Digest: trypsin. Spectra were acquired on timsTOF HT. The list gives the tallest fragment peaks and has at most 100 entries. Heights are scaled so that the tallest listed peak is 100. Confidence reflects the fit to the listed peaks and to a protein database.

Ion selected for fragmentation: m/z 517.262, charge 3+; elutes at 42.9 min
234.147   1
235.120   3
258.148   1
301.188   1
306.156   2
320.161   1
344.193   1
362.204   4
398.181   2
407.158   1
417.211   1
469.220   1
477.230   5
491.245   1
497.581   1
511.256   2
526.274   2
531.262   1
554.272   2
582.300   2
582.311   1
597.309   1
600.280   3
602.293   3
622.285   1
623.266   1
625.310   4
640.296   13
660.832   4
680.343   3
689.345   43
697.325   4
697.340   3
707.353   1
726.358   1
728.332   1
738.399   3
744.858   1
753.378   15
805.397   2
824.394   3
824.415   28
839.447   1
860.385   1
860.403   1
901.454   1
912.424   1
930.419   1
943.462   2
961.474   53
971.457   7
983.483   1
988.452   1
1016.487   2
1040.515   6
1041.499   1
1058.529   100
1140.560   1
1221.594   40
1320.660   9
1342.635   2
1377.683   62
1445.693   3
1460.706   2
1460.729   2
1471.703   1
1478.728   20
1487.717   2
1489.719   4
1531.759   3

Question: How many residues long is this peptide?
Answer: 14 residues.

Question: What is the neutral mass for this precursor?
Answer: The calculation (m/z − 1.00728) × 3 returns 1548.764 Da.

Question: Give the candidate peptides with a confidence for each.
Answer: ATGVYPHAIYDQSK
Confidence: confident

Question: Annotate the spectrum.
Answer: 234.147 (y2), 235.120 (int PH), 306.156 (int PHA), 320.161 (int GVY), 344.193 (y3-18), 362.204 (y3), 398.181 (int YPH), 407.158 (int YDQ), 417.211 (int GVYP), 469.220 (int YPHA), 477.230 (y4), 511.256 (prec-18^3), 582.300 (int PHAIY), 602.293 (y10-18^2), 622.285 (y5-18), 623.266 (y5-17), 640.296 (y5), 660.832 (y11^2), 680.343 (y12-18^2), 689.345 (y12^2), 726.358 (b7), 753.378 (y6), 824.415 (y7), 943.462 (y8-18), 961.474 (y8), 1040.515 (y9-18), 1041.499 (y9-17), 1058.529 (y9), 1221.594 (y10), 1320.660 (y11), 1377.683 (y12), 1460.706 (y13-18), 1478.728 (y13)